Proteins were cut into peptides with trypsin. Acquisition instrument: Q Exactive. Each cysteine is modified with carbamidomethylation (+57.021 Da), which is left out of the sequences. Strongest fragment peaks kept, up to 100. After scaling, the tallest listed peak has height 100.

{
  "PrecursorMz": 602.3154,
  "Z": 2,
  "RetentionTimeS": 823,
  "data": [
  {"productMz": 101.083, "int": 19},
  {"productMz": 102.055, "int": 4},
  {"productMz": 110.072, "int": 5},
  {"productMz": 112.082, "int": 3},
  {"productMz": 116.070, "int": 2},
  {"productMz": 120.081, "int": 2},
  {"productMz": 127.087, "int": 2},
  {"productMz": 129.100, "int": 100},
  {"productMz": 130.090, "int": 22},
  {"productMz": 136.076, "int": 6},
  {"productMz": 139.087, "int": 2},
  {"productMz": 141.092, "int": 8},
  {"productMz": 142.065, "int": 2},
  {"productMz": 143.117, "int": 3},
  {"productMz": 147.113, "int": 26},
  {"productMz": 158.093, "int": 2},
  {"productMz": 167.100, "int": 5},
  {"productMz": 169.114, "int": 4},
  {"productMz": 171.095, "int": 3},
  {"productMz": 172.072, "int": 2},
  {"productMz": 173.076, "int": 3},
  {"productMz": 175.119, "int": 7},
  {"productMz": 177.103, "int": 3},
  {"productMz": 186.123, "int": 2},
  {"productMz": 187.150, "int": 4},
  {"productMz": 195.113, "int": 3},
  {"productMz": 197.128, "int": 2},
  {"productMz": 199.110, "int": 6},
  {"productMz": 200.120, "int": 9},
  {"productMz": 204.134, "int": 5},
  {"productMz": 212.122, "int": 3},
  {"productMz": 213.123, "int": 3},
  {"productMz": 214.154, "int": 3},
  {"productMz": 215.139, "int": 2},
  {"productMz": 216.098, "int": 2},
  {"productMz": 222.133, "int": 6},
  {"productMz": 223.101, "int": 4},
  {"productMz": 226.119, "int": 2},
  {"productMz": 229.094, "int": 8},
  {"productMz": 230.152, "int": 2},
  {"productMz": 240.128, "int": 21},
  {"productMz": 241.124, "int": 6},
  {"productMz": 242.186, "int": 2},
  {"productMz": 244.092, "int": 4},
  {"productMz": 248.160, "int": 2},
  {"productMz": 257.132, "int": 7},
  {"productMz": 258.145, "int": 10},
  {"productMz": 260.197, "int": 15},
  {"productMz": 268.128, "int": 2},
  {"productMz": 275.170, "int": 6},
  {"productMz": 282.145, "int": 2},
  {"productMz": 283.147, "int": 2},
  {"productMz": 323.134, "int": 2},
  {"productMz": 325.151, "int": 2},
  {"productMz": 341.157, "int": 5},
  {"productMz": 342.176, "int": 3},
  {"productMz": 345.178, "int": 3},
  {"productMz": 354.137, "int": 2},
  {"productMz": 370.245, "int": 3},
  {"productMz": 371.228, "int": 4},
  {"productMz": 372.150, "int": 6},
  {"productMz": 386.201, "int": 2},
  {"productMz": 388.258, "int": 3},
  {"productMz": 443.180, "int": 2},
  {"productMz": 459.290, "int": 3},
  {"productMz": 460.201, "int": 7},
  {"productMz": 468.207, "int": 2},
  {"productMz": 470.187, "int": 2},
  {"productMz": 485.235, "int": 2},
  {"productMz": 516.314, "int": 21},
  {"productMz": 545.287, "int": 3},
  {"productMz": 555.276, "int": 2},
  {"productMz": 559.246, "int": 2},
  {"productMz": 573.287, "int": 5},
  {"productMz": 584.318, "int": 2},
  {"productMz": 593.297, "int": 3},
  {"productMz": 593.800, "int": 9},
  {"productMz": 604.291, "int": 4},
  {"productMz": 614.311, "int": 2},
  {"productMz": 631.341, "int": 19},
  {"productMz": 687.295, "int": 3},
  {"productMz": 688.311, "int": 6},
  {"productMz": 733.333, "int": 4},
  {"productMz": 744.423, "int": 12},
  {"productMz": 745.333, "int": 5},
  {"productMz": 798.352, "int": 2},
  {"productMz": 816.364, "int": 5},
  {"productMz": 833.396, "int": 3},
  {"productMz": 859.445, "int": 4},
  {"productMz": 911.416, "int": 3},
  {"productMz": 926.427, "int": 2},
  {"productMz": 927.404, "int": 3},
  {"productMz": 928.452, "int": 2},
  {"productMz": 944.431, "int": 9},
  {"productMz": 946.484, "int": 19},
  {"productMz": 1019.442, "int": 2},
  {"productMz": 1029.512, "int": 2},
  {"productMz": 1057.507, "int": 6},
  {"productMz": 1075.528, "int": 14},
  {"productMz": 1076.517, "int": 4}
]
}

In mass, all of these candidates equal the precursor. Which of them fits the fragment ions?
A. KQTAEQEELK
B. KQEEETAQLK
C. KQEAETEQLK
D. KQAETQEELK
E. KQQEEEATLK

B

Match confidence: 85%
Other contenders: KEQEETAQLK: 10%
Peak annotations for the leading candidate: 102.055 [immonium E], 147.113 [y1], 242.186 [y2-H2O], 260.197 [y2], 370.245 [y3-H2O], 371.228 [y3-NH3], 386.201 [b3], 388.258 [y3], 459.290 [y4], 593.800 [parent-NH3++], 745.333 [b6], 798.352 [b7-H2O], 816.364 [b7], 926.427 [b8-H2O], 927.404 [b8-NH3], 944.431 [b8], 1029.512 [a9], 1057.507 [b9], 1075.528 [y9]